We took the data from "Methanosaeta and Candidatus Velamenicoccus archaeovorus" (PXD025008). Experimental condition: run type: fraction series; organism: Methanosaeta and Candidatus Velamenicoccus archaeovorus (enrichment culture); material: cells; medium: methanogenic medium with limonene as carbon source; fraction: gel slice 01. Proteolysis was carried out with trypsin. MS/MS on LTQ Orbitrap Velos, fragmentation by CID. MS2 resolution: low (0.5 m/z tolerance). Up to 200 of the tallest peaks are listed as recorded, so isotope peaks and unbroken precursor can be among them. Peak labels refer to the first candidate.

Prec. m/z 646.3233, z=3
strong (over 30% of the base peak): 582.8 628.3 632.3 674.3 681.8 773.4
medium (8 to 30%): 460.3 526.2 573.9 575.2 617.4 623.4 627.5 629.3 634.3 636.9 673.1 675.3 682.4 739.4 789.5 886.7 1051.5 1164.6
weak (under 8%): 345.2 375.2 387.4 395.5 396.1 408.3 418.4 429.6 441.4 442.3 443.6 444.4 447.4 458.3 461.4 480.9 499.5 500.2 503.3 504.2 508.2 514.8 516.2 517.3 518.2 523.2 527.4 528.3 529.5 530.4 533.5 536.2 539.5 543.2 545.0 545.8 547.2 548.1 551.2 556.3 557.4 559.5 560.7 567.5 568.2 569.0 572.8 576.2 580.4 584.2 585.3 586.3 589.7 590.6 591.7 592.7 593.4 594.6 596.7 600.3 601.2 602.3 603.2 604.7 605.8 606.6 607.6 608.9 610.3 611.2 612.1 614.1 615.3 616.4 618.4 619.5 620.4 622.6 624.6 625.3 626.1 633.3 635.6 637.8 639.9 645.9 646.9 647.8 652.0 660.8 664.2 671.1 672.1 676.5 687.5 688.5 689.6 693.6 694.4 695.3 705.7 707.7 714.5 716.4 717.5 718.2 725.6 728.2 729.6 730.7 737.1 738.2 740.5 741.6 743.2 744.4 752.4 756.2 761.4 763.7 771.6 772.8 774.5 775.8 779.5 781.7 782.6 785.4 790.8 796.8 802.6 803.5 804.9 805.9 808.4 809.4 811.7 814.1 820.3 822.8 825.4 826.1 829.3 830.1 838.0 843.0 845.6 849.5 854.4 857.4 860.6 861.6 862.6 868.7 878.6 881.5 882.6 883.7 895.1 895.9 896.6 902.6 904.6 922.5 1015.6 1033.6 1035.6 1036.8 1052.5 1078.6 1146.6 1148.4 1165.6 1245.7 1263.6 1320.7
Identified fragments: 345.2: y3 | 460.3: y4 | 575.2: y5 | 674.3: y6 | 773.4: y7 | 886.7: y8 | 1015.6: y9 | 610.3: b5 | 809.4: b7 | 922.5: b8 | 1051.5: b9 | 526.2: b9^2 | 1164.6: b10 | 582.8: b10^2 | 1263.6: b11 | 632.3: b11^2 | 681.8: b12^2 | 739.4: b13^2 | 573.9: b10-18^2 | 623.4: b11-18^2 | 673.1: b12-18^2 | 461.4: y4 isotope | 576.2: y5 isotope | 675.3: y6 isotope | 774.5: y7 isotope | 1052.5: b9 isotope | 1165.6: b10 isotope
What it could be:
* ESVFM[Oxidation]QALELVVDDPTK, secure
PTMs: oxidation on M5
Elemental formula: C85H137N19O30S
Monoisotopic mass: 1935.9499 Da
Cleavages seen: 9 of 16
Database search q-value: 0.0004
Precursor neutral mass: 1935.948 Da
Order not fixed by the main ion series: E1-M5, Q6-A7, P15-K17